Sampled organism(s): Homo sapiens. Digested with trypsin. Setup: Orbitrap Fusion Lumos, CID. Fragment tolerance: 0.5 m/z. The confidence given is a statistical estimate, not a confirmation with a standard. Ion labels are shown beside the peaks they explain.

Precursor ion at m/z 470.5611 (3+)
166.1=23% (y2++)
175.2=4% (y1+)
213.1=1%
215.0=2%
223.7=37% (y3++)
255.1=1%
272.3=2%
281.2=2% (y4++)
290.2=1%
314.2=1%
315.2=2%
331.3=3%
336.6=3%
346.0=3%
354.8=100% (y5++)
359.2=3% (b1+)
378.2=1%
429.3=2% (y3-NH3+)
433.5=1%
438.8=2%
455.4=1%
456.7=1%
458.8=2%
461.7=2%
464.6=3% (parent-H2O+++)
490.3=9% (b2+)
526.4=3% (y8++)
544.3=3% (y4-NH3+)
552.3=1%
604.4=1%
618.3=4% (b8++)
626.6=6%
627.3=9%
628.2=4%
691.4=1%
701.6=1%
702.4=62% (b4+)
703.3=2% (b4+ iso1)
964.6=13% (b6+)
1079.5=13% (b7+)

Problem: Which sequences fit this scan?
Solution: [TMT6plex]-EMPDFDDRR - 99%

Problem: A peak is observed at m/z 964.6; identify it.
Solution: Ion b6+ is the peak at m/z 964.6: the first 6 residues (EMPDFD), charge 1+.

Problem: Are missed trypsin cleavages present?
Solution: It contains 1, located after R8.

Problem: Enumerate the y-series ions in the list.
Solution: y1, y2, y3, y4, y5 and y8.

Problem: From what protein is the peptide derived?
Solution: Dedicator of cytokinesis protein 2 (DOCK2, Q92608), residues 1621 to 1629.